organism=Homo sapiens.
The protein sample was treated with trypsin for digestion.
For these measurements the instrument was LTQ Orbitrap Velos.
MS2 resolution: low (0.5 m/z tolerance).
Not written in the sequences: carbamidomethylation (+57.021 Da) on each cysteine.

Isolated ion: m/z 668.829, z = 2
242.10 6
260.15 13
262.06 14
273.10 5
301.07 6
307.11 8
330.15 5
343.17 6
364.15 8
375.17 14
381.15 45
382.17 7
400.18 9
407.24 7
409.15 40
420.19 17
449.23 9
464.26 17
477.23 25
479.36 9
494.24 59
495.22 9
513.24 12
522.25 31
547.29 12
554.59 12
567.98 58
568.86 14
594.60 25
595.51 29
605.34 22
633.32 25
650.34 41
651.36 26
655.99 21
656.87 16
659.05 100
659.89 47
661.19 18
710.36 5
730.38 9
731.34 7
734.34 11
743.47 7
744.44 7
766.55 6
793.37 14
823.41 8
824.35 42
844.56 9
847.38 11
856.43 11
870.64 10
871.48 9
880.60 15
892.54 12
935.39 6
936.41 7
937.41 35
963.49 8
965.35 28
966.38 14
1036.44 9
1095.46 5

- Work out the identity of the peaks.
  242.10 (y2), 273.10 (a3), 301.07 (b3), 343.17 (y3), 400.18 (b4), 513.24 (b5), 547.29 (y5), 661.19 (y6), 824.35 (y7), 847.38 (b8), 937.41 (y8), 1036.44 (y9), 1095.46 (b10)

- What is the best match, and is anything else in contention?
  1. GNEVLYNGFTGR[+10.0083], 99%

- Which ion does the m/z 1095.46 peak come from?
  Peak m/z 1095.46 -> b10: the first 10 residues (GNEVLYNGFT), charge 1+.